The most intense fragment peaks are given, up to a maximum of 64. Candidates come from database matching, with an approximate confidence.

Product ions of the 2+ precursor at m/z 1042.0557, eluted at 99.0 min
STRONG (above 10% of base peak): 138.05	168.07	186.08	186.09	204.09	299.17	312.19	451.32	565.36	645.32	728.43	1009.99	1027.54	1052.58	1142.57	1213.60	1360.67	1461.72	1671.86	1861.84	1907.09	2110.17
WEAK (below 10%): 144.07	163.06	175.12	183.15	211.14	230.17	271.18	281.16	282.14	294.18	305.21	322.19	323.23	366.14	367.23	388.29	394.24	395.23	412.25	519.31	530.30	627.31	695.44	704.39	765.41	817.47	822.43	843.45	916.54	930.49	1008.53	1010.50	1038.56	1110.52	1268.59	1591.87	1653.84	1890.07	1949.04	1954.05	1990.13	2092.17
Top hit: QGLLPLTFADPSDYNK(tmtpro)
How sure: very strong, 99%
Chemical formula: C89[13C]7H148N20[15N]2O29 | Mass error: +0.5 ppm | Matched intensity: 53% | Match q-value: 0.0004 | Protein: Aconitate hydratase, mitochondrial (Aco2, Q9ER34) | Position in protein: 702-717 | Measured neutral mass: 2082.097 Da | Order taken from the database: Q1-G2, P5-L6
Explained peaks: 1027.54 is y6; 299.17 is b3; 451.32 is y1; 1142.57 is y7; 728.43 is y3; 1671.86 is y12; 1213.60 is y8; 645.32 is int PLTFAD; 186.09 is b2; 1360.67 is y9; 565.36 is y2; 312.19 is int PLT; 1461.72 is y10; 294.18 is int PLT-H2O; 183.15 is int LP-CO; 211.14 is int LP; 305.21 is intact tag; 282.14 is b3-NH3; 395.23 is b4-NH3; 843.45 is y4; 412.25 is b4; 930.49 is y5; 271.18 is a3; 1653.84 is y12-H2O; 281.16 is b3-H2O; 1010.50 is y6-NH3; 530.30 is int PLTFA; 394.24 is b4-H2O; 1038.56 is b10-H2O

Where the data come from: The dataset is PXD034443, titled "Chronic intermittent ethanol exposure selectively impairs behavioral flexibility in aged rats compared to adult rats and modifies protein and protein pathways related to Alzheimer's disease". Organism of origin: Rattus norvegicus. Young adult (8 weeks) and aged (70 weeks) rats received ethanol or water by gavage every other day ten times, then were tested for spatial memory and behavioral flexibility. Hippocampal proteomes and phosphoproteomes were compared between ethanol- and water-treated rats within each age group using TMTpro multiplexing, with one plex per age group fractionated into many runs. Hippocampus homogenized in 8 M urea/HEPES by sonication, reduced with TCEP, alkylated with iodoacetamide, trypsin digested; TMTpro labelled, fractionated, phosphopeptides enriched for phospho runs; analysed on Q Exactive HF. Proteolytic enzyme: trypsin. What were the spectra measured on? Q Exactive HF.